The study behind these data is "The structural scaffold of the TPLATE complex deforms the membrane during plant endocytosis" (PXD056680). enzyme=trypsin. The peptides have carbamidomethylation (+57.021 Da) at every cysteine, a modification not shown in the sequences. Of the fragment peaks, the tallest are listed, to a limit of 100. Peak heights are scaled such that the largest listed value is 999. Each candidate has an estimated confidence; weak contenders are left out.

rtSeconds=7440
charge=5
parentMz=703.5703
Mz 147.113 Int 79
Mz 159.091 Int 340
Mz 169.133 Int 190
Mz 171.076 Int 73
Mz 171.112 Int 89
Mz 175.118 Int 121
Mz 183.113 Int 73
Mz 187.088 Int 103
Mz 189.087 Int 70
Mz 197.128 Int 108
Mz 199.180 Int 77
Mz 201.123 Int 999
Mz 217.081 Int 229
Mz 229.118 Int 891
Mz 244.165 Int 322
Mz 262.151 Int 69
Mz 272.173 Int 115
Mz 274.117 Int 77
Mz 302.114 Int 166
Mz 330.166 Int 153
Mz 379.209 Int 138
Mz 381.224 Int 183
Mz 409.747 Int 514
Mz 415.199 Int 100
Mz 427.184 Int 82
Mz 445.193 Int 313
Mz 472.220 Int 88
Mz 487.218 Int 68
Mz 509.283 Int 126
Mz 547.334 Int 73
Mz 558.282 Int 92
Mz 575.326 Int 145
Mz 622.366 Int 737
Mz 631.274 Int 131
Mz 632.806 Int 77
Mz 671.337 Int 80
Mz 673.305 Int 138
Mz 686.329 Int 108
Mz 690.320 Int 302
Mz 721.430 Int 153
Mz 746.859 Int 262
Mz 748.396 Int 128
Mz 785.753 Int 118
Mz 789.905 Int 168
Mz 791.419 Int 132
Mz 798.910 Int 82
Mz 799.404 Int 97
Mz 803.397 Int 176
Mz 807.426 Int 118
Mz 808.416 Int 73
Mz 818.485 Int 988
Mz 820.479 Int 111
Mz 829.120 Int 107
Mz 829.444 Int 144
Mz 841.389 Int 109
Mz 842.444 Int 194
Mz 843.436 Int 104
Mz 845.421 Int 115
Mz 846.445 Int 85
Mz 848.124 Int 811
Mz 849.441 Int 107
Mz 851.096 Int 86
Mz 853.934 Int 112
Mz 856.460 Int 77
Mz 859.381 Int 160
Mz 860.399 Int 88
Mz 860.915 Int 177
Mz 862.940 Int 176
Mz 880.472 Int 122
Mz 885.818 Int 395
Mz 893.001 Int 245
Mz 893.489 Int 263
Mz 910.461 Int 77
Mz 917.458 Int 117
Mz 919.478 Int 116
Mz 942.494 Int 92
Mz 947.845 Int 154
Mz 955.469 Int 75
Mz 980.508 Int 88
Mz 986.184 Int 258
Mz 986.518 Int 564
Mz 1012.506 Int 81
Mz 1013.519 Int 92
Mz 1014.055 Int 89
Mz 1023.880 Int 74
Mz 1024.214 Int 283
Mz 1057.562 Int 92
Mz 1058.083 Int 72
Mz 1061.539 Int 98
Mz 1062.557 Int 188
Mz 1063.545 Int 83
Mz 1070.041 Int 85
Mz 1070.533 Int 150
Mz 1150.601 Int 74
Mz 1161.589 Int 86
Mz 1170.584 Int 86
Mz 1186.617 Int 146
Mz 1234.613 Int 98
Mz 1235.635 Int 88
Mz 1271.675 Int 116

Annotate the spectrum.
{"201.123": "a2", "818.485": "y7", "229.118": "b2", "848.124": "y22^3", "622.366": "y5", "986.518": "y25^3 isotope", "409.747": "y7^2", "885.818": "y23^3", "159.091": "imm W", "244.165": "y2", "445.193": "b4", "986.184": "y25^3", "893.001": "y15^2", "217.081": "internal TD", "169.133": "internal PV-28", "381.224": "y3", "302.114": "internal DW", "859.381": "b7", "947.845": "y24^3", "330.166": "b3", "721.430": "y6", "575.326": "internal PVLQH", "673.305": "b6", "379.209": "internal LQH", "791.419": "y20^3", "509.283": "y4", "1271.675": "y22^2", "197.128": "internal PV", "829.120": "y21^3", "415.199": "internal IDW", "558.282": "b5", "171.112": "internal LG", "472.220": "internal DWLG", "427.184": "b4-18", "147.113": "y1", "274.117": "internal DW-28", "1023.880": "y26^3", "189.087": "internal TD-28"}

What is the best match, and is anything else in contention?
  VETDIDWLGIEESNKPIREELTQPVLQHPK, 0.99

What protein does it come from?
Protein PAL OF QUIRKY (POQ, Q9LF06), residues 158 to 187.

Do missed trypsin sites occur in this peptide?
Total missed: 1 (after R18).

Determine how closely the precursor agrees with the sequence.
Theoretical m/z = 703.5703, thus error = 0.0 ppm.